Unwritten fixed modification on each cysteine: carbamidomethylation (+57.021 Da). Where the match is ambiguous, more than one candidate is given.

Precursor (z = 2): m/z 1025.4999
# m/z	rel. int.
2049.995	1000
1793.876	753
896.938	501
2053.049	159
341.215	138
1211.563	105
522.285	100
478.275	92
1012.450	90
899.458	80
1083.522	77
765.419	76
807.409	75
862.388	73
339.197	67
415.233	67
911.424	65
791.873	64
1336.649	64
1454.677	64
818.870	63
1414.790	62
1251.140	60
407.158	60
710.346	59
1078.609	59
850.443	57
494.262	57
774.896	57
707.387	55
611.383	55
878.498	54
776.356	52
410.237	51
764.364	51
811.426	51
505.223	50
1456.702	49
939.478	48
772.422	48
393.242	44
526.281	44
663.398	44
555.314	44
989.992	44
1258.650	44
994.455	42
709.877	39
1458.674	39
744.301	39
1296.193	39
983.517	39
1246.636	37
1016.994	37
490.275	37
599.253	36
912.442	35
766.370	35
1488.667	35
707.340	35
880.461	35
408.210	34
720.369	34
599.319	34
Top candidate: AWPLQGWQATFGGGDHPPK
Confidence: 99%
PTMs: none | Share of listed intensity explained: 40% | Bonds covered: 11 of 18 | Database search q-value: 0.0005 | Species: Schistosoma japonicum | Order taken from the database: P3-L4, G6-W7, A9-T10, G13-D15, P17-K19
Annotated peaks: 341.215: y3, 478.275: y4, 707.340: y7, 764.364: y8, 911.424: y9, 1083.522: y11, 1211.563: y12, 1454.677: y14, 791.873: y15 2+, 896.938: y17 2+, 989.992: y18 2+, 994.455: y10-H2O, 1016.994: parent-NH3 2+, 2049.995: parent

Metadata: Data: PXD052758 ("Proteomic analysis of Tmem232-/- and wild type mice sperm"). Origin (species): Mus musculus. Conditions of this sample: material: sperm from caudal epididymis; time: 8 weeks old; multiplexed genotypes: Tmem232 knockout and wild type. Digestion of the proteins employed trypsin. Measured on timsTOF Pro. Processing: isotope clusters collapsed and converted to charge 1; other peaks left as measured.